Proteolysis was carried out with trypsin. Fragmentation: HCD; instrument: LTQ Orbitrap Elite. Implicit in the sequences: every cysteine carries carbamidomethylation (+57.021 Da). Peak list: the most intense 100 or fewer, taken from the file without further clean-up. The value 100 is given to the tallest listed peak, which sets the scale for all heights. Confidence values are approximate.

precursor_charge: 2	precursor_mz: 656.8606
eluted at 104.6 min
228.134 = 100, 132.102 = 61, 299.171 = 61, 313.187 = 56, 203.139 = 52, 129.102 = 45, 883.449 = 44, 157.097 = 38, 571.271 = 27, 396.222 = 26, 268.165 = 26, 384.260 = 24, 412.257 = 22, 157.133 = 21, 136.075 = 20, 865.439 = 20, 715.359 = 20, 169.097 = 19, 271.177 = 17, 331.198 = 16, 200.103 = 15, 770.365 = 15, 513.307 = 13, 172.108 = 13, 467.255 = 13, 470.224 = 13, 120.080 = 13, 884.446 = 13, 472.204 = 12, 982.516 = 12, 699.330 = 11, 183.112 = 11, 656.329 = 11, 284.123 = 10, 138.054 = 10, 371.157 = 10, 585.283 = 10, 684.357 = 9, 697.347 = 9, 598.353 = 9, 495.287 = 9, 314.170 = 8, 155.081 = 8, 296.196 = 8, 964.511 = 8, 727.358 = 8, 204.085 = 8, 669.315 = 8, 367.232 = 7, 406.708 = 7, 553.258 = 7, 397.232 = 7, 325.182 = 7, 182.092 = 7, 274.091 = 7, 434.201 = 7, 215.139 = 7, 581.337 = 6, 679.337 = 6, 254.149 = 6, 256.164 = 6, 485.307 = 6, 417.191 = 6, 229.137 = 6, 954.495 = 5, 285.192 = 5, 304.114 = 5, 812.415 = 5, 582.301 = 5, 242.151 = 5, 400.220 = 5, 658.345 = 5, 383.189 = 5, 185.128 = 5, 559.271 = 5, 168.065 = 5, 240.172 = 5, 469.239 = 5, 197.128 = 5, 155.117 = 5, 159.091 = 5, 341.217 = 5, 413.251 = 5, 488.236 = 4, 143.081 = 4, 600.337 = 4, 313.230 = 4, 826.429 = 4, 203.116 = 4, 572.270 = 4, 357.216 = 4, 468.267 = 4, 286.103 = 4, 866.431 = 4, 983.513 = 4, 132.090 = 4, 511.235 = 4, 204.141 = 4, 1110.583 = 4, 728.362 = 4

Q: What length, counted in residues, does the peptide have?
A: Its length is 14 residues.

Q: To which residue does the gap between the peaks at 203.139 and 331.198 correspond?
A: A gap of 128.059 fits glutamine (Q), residue mass 128.059.

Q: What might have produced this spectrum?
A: GVAALTSDPAVQAI
Probability correct: 99%

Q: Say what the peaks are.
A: 129.102 a(2)+; 132.102 y(1)+; 143.081 int AA; 157.097 b(2)+; 169.097 int PA; 172.108 int QA-CO; 185.128 y(2)-H2O+; 197.128 int LT-H2O; 200.103 int QA; 203.139 y(2)+; 204.141 y(2)+ isotope; 215.139 int LT; 228.134 b(3)+; 229.137 b(3)+ isotope; 242.151 int VAA; 256.164 int AAL; 268.165 int PAV; 271.177 a(4)+; 284.123 int DPA; 286.103 int TSD-H2O; 299.171 b(4)+; 304.114 int TSD; 313.187 y(3)-H2O+; 314.170 y(3)-NH3+; 331.198 y(3)+; 371.157 int SDPA; 383.189 int DPAV; 384.260 a(5)+; 396.222 int PAVQ; 412.257 b(5)+; 485.307 a(6)+; 495.287 b(6)-H2O+; 513.307 b(6)+; 581.337 y(6)-NH3+; 598.353 y(6)+; 600.337 b(7)+; 697.347 b(8)-H2O+; 715.359 b(8)+; 812.415 b(9)+; 865.439 b(10)-H2O+; 883.449 b(10)+; 884.446 b(10)+ isotope; 964.511 b(11)-H2O+; 982.516 b(11)+; 983.513 b(11)+ isotope; 1110.583 b(12)+

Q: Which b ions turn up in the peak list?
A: b2, b3, b4, b5, b6, b7, b8, b9, b10, b11 and b12.

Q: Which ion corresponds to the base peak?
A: Identity of m/z 228.134: b(3)+ - the first 3 residues (GVA), charge 1+.

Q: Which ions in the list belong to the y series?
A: y1, y2, y3 and y6.

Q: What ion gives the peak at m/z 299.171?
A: m/z 299.171 represents b(4)+, namely the first 4 residues (GVAA), charge 1+.